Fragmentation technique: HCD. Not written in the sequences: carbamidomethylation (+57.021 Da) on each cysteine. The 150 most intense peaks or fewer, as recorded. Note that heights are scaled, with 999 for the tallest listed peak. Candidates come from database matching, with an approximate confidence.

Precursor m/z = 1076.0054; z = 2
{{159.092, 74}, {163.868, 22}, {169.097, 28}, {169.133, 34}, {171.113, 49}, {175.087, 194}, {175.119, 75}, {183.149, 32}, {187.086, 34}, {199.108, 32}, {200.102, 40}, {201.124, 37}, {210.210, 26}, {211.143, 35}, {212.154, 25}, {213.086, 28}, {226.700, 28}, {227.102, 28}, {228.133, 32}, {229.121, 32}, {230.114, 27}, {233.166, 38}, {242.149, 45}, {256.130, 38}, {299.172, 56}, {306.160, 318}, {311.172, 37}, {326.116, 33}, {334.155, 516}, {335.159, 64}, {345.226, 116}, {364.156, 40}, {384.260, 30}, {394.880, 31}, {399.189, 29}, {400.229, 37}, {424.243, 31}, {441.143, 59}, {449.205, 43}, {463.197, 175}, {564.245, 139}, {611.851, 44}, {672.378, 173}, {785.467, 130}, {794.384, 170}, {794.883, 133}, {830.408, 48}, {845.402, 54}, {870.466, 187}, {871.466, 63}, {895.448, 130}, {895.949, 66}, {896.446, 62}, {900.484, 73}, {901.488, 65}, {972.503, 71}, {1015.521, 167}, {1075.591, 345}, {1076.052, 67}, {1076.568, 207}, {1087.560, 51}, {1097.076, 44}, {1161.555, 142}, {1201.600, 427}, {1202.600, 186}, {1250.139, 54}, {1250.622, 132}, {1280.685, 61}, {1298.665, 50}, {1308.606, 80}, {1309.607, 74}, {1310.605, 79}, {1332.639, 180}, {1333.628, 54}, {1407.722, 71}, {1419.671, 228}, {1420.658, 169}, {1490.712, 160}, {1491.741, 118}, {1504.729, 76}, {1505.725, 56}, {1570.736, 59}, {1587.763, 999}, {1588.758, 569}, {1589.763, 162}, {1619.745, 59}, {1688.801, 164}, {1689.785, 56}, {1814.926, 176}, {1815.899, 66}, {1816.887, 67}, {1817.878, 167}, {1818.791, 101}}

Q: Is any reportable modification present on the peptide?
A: The answer is no.

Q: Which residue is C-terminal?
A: The residue is arginine (R).

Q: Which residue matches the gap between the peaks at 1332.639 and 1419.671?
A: A residue mass of 87.032, that of serine (S), matches the observed gap of 87.032.

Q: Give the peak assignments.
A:
y1	175.119
y3	345.226
y6	672.378
y7	785.467
y8	900.484
y9	1015.521
y10	1201.600
y11	1332.639
y12	1419.671
y13	1490.712
y14	1587.763
y14^2	794.384
y15	1688.801
y16	1817.878
b2	334.155
b3	463.197
b4	564.245
y14-NH3	1570.736
a2	306.160
int(PA)	169.097
int(GL)	171.113
int(TP)	199.108
int(IN)	228.133
int(PAS)	256.130
int(ETPA)	399.189
W immonium	159.092
b2 13C	335.159
y14^2 13C	794.883
y8 13C	901.488
y10 13C	1202.600
y14 13C	1588.758
y14 13C2	1589.763

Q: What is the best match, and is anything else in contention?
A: {"FWETPASMWDDINNVGLR": "99%"}

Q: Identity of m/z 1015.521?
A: The identity of the m/z 1015.521 peak is y9: the last 9 residues (DDINNVGLR), charge 1+.

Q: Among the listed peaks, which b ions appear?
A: b2, b3 and b4.